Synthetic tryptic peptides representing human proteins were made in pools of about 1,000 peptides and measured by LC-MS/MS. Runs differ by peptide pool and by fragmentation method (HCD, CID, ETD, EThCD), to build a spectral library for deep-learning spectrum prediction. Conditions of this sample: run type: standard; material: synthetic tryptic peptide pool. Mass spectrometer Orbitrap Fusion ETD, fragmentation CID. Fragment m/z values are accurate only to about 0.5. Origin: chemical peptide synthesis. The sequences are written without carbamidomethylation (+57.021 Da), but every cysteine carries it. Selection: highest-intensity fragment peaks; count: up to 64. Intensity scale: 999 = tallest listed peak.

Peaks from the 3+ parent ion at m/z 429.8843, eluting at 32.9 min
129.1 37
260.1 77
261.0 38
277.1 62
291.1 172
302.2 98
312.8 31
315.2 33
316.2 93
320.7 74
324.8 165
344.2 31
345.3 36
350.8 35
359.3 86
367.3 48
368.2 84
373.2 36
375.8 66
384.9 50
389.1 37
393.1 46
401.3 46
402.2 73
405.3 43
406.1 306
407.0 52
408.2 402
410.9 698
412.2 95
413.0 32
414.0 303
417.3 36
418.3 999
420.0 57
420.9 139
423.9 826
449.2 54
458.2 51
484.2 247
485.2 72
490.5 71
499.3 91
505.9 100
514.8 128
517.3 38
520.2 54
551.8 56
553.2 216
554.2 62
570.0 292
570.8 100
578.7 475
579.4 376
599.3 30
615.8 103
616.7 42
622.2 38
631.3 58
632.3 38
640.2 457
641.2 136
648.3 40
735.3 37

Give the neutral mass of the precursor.
With 1.00728 as the proton mass, (m/z − 1.00728) × 3 = 1286.631 Da.

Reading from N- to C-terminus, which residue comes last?
The residue is lysine (K).

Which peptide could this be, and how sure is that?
{"MKIFQSFDSGK": "99%"}

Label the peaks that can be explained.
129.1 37 unassigned
260.1 77 b2
261.0 38 unassigned
277.1 62 y5++
291.1 172 y3
302.2 98 unassigned
312.8 31 unassigned
315.2 33 unassigned
316.2 93 unassigned
320.7 74 y6++
324.8 165 b5++
344.2 31 unassigned
345.3 36 unassigned
350.8 35 unassigned
359.3 86 b6-H2O++
367.3 48 unassigned
368.2 84 b6++
373.2 36 b3
375.8 66 unassigned
384.9 50 unassigned
389.1 37 unassigned
393.1 46 unassigned
401.3 46 unassigned
402.2 73 unassigned
405.3 43 unassigned
406.1 306 y4
407.0 52 y4 isotope
408.2 402 unassigned
410.9 698 unassigned
412.2 95 unassigned
413.0 32 unassigned
414.0 303 unassigned
417.3 36 unassigned
418.3 999 unassigned
420.0 57 unassigned
420.9 139 unassigned
423.9 826 precursor-H2O+++
449.2 54 unassigned
458.2 51 y8++
484.2 247 unassigned
485.2 72 unassigned
490.5 71 unassigned
499.3 91 b8++
505.9 100 y9-H2O++
514.8 128 y9++
517.3 38 unassigned
520.2 54 b4
551.8 56 unassigned
553.2 216 y5
554.2 62 y5 isotope
570.0 292 unassigned
570.8 100 unassigned
578.7 475 y10++
579.4 376 unassigned
599.3 30 unassigned
615.8 103 unassigned
616.7 42 unassigned
622.2 38 unassigned
631.3 58 unassigned
632.3 38 unassigned
640.2 457 y6
641.2 136 y6 isotope
648.3 40 b5
735.3 37 b6

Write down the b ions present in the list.
b2, b3, b4, b5, b6 and b8.